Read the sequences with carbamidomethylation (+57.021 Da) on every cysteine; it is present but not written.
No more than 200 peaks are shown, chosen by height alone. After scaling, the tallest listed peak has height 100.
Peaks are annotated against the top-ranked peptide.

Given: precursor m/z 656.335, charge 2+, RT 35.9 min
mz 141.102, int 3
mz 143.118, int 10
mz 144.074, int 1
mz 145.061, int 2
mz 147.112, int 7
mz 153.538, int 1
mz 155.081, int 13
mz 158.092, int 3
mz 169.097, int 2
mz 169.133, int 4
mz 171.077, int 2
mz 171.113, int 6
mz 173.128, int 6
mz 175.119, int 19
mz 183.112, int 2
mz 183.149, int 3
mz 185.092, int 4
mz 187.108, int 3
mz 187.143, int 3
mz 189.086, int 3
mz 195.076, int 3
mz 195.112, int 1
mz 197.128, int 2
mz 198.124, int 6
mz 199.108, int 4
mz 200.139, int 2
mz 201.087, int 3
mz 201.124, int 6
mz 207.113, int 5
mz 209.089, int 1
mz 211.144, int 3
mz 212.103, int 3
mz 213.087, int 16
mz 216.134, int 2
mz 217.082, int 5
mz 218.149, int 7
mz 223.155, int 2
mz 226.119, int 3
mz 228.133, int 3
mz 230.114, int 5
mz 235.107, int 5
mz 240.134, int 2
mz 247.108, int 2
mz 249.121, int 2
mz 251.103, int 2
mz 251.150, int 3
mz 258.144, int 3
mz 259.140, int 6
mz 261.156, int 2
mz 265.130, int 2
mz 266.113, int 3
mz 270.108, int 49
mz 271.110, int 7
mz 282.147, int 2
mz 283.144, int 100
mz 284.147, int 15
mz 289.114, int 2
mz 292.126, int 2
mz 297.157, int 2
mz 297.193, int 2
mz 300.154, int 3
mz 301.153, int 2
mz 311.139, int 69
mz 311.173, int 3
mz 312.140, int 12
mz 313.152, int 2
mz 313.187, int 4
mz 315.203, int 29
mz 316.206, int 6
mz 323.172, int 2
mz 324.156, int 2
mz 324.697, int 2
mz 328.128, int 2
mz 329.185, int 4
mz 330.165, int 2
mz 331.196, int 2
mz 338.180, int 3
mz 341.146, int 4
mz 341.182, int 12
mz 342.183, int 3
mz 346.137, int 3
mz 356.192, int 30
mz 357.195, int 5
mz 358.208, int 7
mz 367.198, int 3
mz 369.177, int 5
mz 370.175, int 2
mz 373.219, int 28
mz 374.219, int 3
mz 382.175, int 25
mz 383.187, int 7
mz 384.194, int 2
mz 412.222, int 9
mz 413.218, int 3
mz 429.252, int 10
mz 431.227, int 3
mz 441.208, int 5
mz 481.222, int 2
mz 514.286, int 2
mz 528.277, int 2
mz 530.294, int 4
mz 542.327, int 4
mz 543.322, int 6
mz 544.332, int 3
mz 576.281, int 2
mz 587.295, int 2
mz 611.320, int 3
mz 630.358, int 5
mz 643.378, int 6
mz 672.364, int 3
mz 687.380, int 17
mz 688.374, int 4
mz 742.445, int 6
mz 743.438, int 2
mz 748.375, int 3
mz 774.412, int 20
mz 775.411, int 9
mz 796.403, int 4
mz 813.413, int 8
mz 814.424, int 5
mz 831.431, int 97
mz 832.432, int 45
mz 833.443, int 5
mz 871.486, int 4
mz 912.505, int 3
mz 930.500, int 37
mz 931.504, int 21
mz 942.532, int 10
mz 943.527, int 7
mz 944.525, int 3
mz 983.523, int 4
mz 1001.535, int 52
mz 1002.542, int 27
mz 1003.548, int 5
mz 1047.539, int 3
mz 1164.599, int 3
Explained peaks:
- y1 +R, 175.119
- y3 +PT, 373.219
- y5 +GI, 543.322
- y6 +S, 630.358
- y7 +G, 687.380
- y8 +S, 774.412
- y9 +G, 831.431
- y10 +V, 930.500
- y11 +A, 1001.535
- y12 +Y, 1164.599
- b2 +FY, 311.139
- b3 +A, 382.175
- y1-17, 158.092
- y2-17, 259.140
- y3-17, 356.192
- y9-18, 813.413
- y11-18, 983.523
- a2, 283.144
- AV-28 internal, 143.118
- GS internal, 145.061
- AV internal, 171.113
- IP-28 internal, 183.149
- PT internal, 199.108
- YA-28 internal, 207.113
- IP internal, 211.144
- AVG internal, 228.133
- YA internal, 235.107
- SGI-18 internal, 240.134
- SGI internal, 258.144
- GSGS internal, 289.114
- VGSG internal, 301.153
- a2 M+1, 284.147
- b2 M+1, 312.140
- y3-17 M+1, 357.195
- y3 M+1, 374.219
- y8 M+1, 775.411
- y9-18 M+1, 814.424
- y9 M+1, 832.432
- y9 M+2, 833.443
- y10 M+1, 931.504
- y11 M+1, 1002.542
- y11 M+2, 1003.548
Call: FYAVGSGSGIPTR
P(correct): 0.99
Next best: none
Formula: C59H90N16O18; Share of listed intensity explained: 63%; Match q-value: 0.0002; Taxon: Madurella mycetomatis; Specificity: one end was not made by the enzyme; Order taken from the database: G9-I10, P11-T12

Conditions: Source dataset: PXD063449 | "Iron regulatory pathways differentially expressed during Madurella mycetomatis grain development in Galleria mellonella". Sample species: Madurella mycetomatis. Experimental condition: strain: MM55; material: mycelia; treatment: iron limitation; time: 7 days; medium: iron-deplete yeast nitrogen base with glucose and glutamine, pH 6.5; extract: SDS lysate, FASP tryptic digest. Peptides were generated by digestion with trypsin. Precursors were fragmented using HCD; instrument: Q Exactive.